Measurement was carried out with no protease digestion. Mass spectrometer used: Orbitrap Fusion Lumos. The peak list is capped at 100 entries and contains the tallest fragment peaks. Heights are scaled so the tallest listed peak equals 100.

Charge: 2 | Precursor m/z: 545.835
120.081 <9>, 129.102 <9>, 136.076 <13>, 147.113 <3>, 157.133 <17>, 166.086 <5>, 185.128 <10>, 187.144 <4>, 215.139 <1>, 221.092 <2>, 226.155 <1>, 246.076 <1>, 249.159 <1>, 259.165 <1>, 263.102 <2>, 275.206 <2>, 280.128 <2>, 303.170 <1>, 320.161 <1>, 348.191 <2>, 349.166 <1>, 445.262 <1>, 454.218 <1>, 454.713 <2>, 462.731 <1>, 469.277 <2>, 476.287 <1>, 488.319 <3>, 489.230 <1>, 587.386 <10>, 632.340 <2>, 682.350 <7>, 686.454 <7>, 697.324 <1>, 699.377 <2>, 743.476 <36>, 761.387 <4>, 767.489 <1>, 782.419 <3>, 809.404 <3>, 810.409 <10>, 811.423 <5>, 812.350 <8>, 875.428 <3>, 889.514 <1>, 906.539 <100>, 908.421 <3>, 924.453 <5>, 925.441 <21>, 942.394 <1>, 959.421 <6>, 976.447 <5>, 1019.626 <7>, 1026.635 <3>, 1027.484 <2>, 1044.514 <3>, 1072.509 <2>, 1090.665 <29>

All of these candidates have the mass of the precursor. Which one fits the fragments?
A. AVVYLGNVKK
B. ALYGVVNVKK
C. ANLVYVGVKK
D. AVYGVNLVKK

Answer: B
Looking at matched b and y ions, we get 4 for A, 10 for B, 3 for C and 3 for D.

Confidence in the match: high, 99%
Identified fragments:
147.113,y1 +K
275.206,y2 +K
488.319,y4 +NV
587.386,y5 +V
686.454,y6 +V
743.476,y7 +G
906.539,y8 +Y
1019.626,y9 +L
185.128,b2 +AL
348.191,b3 +Y
129.102,y1-H2O
889.514,y8-NH3
445.262,y8-NH3++
699.377,b7-H2O
157.133,a2
1090.665,precursor
221.092,int(YG)
320.161,int(YGV)
136.076,Y immonium
Likely also present: LPREGEQNF, charge 2, m/z 545.27; its peaks: y1 166.086, y2 280.128, b6 682.350, b7 810.409, b8 924.453, y8 976.447